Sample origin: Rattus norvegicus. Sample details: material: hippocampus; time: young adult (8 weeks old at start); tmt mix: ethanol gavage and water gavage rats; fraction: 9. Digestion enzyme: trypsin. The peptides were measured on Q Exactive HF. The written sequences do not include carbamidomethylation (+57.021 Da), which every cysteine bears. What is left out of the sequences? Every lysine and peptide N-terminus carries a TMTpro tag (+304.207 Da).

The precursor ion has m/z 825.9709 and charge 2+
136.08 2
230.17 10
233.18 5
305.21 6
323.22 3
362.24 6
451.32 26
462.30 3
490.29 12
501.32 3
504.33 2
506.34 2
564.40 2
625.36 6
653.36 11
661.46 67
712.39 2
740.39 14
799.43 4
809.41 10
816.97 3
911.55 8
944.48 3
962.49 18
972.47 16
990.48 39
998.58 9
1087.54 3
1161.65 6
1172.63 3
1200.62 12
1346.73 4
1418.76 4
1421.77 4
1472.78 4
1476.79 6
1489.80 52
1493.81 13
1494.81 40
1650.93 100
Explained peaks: 451.32 y1; 564.40 y2; 661.46 y3; 911.55 y5; 998.58 y6; 1161.65 y7; 362.24 b1; 490.29 b2; 653.36 b3; 740.39 b4; 990.48 b6; 1087.54 b7; 1200.62 b8; 809.41 b5-H2O; 972.47 b6-H2O; 462.30 a2; 625.36 a3; 712.39 a4; 962.49 a6; 1172.63 a8; 816.97 p-H2O++; 1650.93 p; 136.08 imm(Y); 305.21 cleaved tag
Proposed peptide: GQYSSYPIK
Assignment confidence: 0.99
PTMs: only the fixed ones
Calculated mass: 1649.9274 Da
Matched intensity: 71%
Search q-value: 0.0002
Residues the ladder does not order: S5-Y6